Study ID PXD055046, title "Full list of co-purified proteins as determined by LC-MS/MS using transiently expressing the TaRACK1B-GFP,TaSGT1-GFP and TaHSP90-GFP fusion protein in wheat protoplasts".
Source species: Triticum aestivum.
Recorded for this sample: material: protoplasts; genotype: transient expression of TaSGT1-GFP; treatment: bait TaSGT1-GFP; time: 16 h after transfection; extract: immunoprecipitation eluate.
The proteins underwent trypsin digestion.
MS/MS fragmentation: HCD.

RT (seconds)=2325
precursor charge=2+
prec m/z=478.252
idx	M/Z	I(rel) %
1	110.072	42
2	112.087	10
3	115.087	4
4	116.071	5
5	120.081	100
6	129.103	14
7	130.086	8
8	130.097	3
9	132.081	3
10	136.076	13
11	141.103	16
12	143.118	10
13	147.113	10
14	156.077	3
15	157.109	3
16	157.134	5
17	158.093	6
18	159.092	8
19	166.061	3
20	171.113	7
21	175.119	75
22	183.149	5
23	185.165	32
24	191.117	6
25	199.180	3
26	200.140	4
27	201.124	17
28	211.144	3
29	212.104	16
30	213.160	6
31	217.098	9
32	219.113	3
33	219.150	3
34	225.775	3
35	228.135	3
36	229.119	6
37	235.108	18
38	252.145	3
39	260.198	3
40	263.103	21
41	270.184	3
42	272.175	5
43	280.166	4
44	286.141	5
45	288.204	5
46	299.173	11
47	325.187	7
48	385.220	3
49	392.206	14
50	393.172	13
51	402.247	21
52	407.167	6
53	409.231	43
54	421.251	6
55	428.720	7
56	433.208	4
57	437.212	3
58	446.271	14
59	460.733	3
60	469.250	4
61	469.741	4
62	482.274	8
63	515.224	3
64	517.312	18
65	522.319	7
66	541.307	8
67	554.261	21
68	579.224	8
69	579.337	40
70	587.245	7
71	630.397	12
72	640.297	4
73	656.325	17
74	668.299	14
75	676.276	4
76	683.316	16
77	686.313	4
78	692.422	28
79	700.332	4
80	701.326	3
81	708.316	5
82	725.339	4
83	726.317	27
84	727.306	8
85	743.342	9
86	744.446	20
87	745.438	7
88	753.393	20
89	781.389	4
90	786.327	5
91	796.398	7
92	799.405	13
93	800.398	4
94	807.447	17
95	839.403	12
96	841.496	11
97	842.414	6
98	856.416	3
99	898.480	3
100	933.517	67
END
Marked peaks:
175.119  y1
288.204  y2
402.247  y3
686.313  y5
743.342  y6
428.720  y7^2+
213.160  b2
270.184  b3
554.261  b5
668.299  b6
781.389  b7
157.109  y1-H2O
158.093  y1-NH3
385.220  y3-NH3
725.339  y6-H2O
726.317  y6-NH3
839.403  y7-NH3
185.165  a2
753.393  a7
469.250  precursor-H2O^2+
469.741  precursor-NH3^2+
112.087  Imm-R-NH3
120.081  Imm-F
Likeliest peptide: VIGFDNLR and a sodium ion in place of a proton (+21.982 Da), position not fixed by the fragments
Probability: 90%
Could also be: none close
Precursor neutral mass: 954.489 Da